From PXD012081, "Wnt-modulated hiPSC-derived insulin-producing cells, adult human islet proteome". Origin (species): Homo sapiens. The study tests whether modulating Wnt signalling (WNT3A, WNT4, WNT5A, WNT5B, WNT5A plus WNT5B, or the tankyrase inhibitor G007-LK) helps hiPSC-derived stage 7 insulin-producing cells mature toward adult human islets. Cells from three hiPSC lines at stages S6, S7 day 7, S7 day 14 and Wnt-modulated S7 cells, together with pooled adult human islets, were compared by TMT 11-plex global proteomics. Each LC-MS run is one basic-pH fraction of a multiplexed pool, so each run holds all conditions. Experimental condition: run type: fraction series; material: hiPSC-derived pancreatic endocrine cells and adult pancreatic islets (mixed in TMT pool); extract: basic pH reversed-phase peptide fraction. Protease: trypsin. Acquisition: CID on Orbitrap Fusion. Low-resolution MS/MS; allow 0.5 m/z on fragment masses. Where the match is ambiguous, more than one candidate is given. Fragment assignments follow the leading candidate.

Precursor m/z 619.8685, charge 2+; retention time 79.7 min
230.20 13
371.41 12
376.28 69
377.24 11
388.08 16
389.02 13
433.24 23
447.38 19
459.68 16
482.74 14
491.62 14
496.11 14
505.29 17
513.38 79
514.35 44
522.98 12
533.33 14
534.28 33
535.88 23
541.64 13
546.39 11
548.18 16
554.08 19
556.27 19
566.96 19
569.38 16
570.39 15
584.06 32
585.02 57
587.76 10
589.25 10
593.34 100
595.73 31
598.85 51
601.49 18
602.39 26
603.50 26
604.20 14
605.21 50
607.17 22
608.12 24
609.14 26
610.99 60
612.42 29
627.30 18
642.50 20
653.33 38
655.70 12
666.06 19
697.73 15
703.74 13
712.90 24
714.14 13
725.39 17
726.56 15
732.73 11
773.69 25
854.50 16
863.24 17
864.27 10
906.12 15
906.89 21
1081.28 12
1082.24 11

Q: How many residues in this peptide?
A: A total of 8 residues.

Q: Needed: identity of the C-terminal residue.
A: Residue: lysine (K).

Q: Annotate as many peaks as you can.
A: 376.28 [y1] | 513.38 [y2] | 612.42 [y3] | 725.39 [y4] | 854.50 [y5] | 627.30 [b5] | 610.99 [prec-H2O 2+] | 377.24 [y1 isotope]

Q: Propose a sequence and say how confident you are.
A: (ac)-TLQELVHK(tmt)
Assignment confidence: very strong
Alternative assignments: nothing close

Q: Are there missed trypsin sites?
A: Zero missed sites.

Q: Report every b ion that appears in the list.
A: b5.